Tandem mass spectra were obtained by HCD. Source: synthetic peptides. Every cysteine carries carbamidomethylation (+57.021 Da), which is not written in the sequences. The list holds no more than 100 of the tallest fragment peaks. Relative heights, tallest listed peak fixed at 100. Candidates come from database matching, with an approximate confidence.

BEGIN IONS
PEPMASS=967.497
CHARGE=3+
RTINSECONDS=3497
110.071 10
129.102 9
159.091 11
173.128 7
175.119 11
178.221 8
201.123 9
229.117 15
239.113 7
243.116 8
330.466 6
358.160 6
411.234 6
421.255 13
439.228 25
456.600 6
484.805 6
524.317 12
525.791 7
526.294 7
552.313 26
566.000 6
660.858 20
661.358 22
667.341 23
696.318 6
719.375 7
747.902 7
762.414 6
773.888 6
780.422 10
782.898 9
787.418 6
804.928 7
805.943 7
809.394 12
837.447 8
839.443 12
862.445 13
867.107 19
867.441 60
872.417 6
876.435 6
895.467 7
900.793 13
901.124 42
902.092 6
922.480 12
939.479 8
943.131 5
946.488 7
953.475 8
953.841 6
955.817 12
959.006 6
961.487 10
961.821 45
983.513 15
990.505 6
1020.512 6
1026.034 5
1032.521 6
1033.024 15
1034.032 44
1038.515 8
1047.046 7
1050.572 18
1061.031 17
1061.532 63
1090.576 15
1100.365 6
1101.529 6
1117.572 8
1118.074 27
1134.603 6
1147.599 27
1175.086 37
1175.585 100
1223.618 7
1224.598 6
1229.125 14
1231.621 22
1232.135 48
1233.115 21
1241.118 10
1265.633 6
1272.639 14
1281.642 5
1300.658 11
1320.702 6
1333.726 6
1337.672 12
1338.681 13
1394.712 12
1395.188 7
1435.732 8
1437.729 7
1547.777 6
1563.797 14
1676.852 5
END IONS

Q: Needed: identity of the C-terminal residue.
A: R = arginine.

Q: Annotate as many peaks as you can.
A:
immonium H: 110.071
immonium W: 159.091
a2: 173.128
y1: 175.119
b2: 201.123
a4: 411.234
y3: 421.255
b4: 439.228
a5: 524.317
y8 2+: 525.791
y8 2+ isotope: 526.294
b5: 552.313
y11 2+: 660.858
y11 2+ isotope: 661.358
b6: 667.341
y5: 696.318
b7-H2O: 762.414
y13-NH3 2+: 773.888
b7: 780.422
y6: 809.394
b8: 837.447
y22 3+: 867.107
y23 3+: 900.793
y7: 922.480
p-H2O 3+: 961.487
p-NH3 3+: 961.821
b10-H2O: 1020.512
y17 2+: 1032.521
b10: 1038.515
y8: 1050.572
y18 2+: 1061.031
y19 2+: 1117.572
y20 2+: 1175.086
y20 2+ isotope: 1175.585
b11: 1224.598
y21 2+: 1231.621
b23-NH3 2+: 1281.642
y11: 1320.702
b12: 1337.672
b12 isotope: 1338.681
y12: 1435.732
y13: 1563.797

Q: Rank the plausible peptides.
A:
#1 SLTHLDLGSNWLQDNGVKLLCDVFR - 99%